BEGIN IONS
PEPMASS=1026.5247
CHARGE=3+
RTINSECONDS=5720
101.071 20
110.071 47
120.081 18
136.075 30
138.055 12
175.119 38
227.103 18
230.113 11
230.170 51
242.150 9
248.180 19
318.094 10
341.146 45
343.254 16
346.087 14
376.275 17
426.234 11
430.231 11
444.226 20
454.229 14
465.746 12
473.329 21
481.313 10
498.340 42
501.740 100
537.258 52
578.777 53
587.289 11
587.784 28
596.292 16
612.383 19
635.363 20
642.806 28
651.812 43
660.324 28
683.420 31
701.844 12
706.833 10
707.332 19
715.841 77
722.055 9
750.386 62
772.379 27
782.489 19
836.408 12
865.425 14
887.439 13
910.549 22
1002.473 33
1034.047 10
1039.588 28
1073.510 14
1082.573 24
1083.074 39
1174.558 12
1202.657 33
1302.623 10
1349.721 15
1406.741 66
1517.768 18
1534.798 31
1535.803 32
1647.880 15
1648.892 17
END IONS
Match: (+229.16)-IYEDHDATQQLQGFYEQVANPLLR
Confidence in the match: 0.99
Modifications: a TMT 6/10/11-plex tag on the N-terminus; Calculated monoisotopic mass: 3076.5457 Da; Error: +2.1 ppm; Bonds covered: 20 of 23; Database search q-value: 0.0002; Protein's organism: Bos taurus; Neutral mass: 3076.552 Da
Fragment ions: 101.07 [imm Q], 110.07 [imm H], 120.08 [imm F], 136.08 [imm Y], 175.12 [y1], 230.11 [TQ internal], 230.17 [cleaved tag], 242.15 [QL internal], 343.25 [b1], 444.23 [b5++], 481.31 [y4-NH3], 498.34 [y4], 501.74 [b6++], 537.26 [b7++], 578.78 [b8-H2O++], 587.78 [b8++], 612.38 [y5], 635.36 [b3], 642.81 [b9-H2O++], 651.81 [b9++], 683.42 [y6], 706.83 [b10-H2O++], 707.33 [b10-NH3++], 715.84 [b10++], 750.39 [b4], 772.38 [b11++], 782.49 [y7], 836.41 [b12++], 887.44 [b5], 910.55 [y8], 1002.47 [b6], 1039.59 [y9], 1073.51 [b7], 1174.56 [b8], 1202.66 [y10], 1302.62 [b9], 1349.72 [y11], 1406.74 [y12], 1517.77 [y13-NH3], 1534.80 [y13], 1535.80 [y13 iso1], 1647.88 [y14], 1648.89 [y14 iso1]

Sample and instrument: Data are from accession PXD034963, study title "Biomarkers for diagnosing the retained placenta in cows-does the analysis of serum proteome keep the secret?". Sample: Bos taurus. Sample details: material: serum; time: 12-24 h after calving; mixed groups: retained placenta and physiologic puerperium samples plus pooled internal standard. Protease for the digest: trypsin. What were the spectra measured on? Q Exactive.